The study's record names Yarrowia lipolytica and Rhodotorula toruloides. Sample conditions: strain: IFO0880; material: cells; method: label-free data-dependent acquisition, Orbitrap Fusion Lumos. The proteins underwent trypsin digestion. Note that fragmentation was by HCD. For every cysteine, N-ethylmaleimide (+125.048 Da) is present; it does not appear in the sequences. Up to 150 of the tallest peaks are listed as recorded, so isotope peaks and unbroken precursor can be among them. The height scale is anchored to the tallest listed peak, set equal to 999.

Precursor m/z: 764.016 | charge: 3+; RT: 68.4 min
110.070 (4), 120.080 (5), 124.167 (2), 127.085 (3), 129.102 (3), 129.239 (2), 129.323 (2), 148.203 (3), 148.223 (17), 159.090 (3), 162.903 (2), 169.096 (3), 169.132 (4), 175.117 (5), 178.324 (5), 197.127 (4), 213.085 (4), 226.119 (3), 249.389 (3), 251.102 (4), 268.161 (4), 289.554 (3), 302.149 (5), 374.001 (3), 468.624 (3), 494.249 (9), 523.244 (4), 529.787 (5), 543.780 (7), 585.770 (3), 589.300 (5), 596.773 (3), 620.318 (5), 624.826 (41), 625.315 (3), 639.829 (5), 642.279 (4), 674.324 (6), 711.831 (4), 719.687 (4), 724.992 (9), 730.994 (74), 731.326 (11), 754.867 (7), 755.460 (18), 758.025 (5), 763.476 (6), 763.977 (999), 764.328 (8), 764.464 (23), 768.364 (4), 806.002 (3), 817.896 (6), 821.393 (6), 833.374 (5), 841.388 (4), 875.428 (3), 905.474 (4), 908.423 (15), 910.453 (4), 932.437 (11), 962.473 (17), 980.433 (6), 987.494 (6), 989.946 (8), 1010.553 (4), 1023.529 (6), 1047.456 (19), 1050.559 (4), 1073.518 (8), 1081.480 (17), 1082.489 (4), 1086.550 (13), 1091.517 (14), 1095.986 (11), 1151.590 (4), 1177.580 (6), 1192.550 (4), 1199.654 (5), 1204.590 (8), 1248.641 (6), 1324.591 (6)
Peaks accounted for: 175.117 is y1, 674.324 is y7, 821.393 is y8, 908.423 is y9, 523.244 is y10^2+, 1192.550 is y11, 596.773 is y11^2+, 711.831 is y13^2+, 768.364 is y14^2+, 817.896 is y15^2+, 875.428 is y16^2+, 932.437 is y18^2+, 989.946 is y19^2+, 1047.456 is y20^2+, 1095.986 is y21^2+, 730.994 is y21^3+, 197.127 is b2, 169.132 is a2, 758.025 is p-18^3+, 110.070 is immonium H, 120.080 is immonium F, 731.326 is y21^3+ iso1
Possible identities: {"VPDDGGDVLTEFHSFGEAGQGR": 0.99}
Calculated mass: 2289.0298 Da
Bond coverage: 14 of 21
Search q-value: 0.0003
Observed mass: 2289.026 Da
Order taken from the database: T10-E11, G16-G21